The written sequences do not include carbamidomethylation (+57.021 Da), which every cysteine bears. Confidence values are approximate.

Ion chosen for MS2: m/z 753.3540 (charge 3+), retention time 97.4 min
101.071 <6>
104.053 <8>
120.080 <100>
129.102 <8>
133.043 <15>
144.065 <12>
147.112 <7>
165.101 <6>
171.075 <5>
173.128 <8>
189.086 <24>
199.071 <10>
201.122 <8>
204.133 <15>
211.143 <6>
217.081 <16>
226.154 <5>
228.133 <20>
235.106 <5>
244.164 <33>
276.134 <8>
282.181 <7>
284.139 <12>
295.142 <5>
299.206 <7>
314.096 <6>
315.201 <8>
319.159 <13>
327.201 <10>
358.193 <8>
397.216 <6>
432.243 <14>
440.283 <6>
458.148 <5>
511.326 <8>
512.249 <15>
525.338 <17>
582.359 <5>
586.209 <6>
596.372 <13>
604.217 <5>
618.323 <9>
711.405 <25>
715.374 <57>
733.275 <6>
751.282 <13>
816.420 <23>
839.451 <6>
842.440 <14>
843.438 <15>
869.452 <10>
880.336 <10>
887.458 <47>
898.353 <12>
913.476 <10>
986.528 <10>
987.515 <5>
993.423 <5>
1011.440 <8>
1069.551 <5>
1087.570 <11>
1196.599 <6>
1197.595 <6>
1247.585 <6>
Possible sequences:
1. DTN[Deamidated]GSQFFLCTVATPWLDGK (0.95)
Formula: C101H148N24O33S | Calculated mass: 2257.0361 Da | Bonds covered: 15 of 19 | From protein: Peptidyl-prolyl cis-trans isomerase (AXG93_3932s1030, A0A176VHH1) | Location: 116-135 | Precursor neutral mass: 2257.040 Da
Ions assigned:
101.071 <6> Imm-Q
104.053 <8> ?
120.080 <100> Imm-F
129.102 <8> y(1)-H2O+
133.043 <15> Imm-C(cam)
144.065 <12> ?
147.112 <7> y(1)+
165.101 <6> ?
171.075 <5> ?
173.128 <8> internal-TV-CO
189.086 <24> a(2)+
199.071 <10> b(2)-H2O+
201.122 <8> internal-TV
204.133 <15> y(2)+
211.143 <6> ?
217.081 <16> b(2)+
226.154 <5> ?
228.133 <20> ?
235.106 <5> ?
244.164 <33> ?
276.134 <8> internal-QF
282.181 <7> ?
284.139 <12> internal-PW
295.142 <5> internal-FF
299.206 <7> ?
314.096 <6> b(3)-H2O+
315.201 <8> ?
319.159 <13> y(3)+
327.201 <10> ?
358.193 <8> y(6)++
397.216 <6> ?
432.243 <14> y(4)+
440.283 <6> ?
458.148 <5> b(5)-H2O+
511.326 <8> ?
512.249 <15> internal-PWLD
525.338 <17> ?
582.359 <5> ?
586.209 <6> b(6)-H2O+
596.372 <13> ?
604.217 <5> b(6)+
618.323 <9> y(5)+
711.405 <25> ?
715.374 <57> y(6)+
733.275 <6> b(7)-H2O+
751.282 <13> b(7)+
816.420 <23> y(7)+
839.451 <6> ?
842.440 <14> ?
843.438 <15> ?
869.452 <10> y(8)-H2O+
880.336 <10> b(8)-H2O+
887.458 <47> y(8)+
898.353 <12> b(8)+
913.476 <10> ?
986.528 <10> y(9)+
987.515 <5> ?
993.423 <5> b(9)-H2O+
1011.440 <8> b(9)+
1069.551 <5> ?
1087.570 <11> y(10)+
1196.599 <6> ?
1197.595 <6> ?
1247.585 <6> ?

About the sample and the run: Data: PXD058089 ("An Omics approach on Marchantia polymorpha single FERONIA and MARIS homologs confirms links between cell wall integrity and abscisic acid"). The sample derives from Marchantia polymorpha. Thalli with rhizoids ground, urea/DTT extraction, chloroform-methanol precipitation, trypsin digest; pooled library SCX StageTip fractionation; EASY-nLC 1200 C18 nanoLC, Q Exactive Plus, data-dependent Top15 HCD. Conditions of this sample: run type: fraction series; material: thallus with rhizoids; pooled conditions: Tak-1, Tak-2, Mpfer-1, Mpmri-1; extract: strong cation exchange fractionation; fraction: SCX fraction 6. Cleaved with trypsin. Spectra from Q Exactive Plus, fragmentation method HCD.